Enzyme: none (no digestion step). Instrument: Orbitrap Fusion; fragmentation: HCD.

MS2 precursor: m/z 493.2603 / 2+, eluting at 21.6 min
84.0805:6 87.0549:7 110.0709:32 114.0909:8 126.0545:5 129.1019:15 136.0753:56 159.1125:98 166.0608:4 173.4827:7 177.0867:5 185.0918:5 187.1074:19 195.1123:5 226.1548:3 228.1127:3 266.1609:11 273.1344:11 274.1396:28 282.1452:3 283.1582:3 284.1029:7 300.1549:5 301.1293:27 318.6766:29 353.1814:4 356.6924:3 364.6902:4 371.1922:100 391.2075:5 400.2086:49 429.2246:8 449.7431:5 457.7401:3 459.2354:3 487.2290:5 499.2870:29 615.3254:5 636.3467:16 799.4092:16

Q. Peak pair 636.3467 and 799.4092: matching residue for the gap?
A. The residue mass of tyrosine (Y) is 163.0633, which matches the gap of 163.0625.

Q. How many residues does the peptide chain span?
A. It has 9 residues.

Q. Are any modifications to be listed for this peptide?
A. No, there is none to report.

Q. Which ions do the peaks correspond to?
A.
- y2 +SA, 177.0867
- y3 +P, 274.1396
- y4 +P, 371.1922
- y5 +K, 499.2870
- y6 +H, 636.3467
- y6^2, 318.6766
- y7 +Y, 799.4092
- y7^2, 400.2086
- y8^2 +V, 449.7431
- b2 +SV, 187.1074
- b4 +YH, 487.2290
- b5 +K, 615.3254
- b6^2 +P, 356.6924
- y4-H2O, 353.1814
- y7-H2O^2, 391.2075
- a2, 159.1125
- a4, 459.2354
- internal-PS, 185.0918
- internal-PP, 195.1123
- internal-KP, 226.1548
- internal-HK, 266.1609
- internal-YH-CO, 273.1344
- internal-PPS, 282.1452
- internal-YH, 301.1293
- internal-YHK, 429.2246
- K-NH3 immonium, 84.0805
- H immonium, 110.0709
- Y immonium, 136.0753

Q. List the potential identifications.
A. SVYHKPPSA, very strong, 99%

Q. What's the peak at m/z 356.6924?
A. m/z 356.6924 corresponds to b6^2, i.e. the first 6 residues (SVYHKP), charge 2+.

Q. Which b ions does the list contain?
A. b2, b4, b5 and b6.

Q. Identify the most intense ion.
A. The ion at m/z 371.1922 is y4, corresponding to the last 4 residues (PPSA), charge 1+.